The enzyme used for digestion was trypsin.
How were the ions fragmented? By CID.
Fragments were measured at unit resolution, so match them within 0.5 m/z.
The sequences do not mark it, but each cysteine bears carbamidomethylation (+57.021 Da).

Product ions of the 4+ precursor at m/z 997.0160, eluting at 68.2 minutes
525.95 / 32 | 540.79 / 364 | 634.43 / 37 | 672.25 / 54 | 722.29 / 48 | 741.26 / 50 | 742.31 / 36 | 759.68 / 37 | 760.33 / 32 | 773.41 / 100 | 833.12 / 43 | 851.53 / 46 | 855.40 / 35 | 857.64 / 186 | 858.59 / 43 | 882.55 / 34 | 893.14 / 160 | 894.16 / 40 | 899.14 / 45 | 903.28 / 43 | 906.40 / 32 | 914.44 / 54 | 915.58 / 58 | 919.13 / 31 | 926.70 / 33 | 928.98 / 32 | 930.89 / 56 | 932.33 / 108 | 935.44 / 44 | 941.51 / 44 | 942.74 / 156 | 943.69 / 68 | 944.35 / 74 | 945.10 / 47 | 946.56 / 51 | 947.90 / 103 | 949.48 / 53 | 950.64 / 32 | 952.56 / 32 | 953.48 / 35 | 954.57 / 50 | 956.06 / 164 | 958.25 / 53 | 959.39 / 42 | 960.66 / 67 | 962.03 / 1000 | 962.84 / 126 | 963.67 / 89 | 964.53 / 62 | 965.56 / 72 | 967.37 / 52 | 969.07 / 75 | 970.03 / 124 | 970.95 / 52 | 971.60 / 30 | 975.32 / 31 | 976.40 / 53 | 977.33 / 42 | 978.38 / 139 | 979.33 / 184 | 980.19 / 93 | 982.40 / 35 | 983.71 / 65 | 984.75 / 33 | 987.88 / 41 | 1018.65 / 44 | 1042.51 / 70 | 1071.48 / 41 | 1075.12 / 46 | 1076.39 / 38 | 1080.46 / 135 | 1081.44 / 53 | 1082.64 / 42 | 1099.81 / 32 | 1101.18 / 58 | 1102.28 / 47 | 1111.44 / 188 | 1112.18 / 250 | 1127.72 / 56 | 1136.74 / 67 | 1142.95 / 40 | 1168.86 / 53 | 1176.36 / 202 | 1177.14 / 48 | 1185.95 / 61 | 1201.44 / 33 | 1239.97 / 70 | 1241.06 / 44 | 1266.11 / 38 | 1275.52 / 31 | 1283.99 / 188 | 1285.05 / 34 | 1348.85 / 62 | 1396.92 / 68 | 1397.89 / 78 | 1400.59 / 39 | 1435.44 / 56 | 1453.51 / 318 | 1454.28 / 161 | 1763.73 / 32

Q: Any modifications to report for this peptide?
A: No, nothing to report.

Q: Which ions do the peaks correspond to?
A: 540.79 y9++, 760.33 b9, 773.41 y6, 857.64 y15++, 893.14 y16++ or y25-H2O+++, 932.33 b11, 942.74 y17++, 956.06 y27+++, 978.38 y18++, 1080.46 y9, 1081.44 y9 M+1, 1111.44 y21++, 1176.36 y22++ or b26-H2O++, 1283.99 y24++, 1397.89 y26++, 1453.51 b31++, 1763.73 b19

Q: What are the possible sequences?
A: TADAASATATASTAVESQEPVAAVAPVKPVLPPIPEDEQR
Posterior probability: 99%
Also possible: n/a

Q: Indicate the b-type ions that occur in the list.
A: b9, b11, b19 and b31.

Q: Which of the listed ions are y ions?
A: y6, y9, y15, y17, y18, y21, y24, y26 and y27.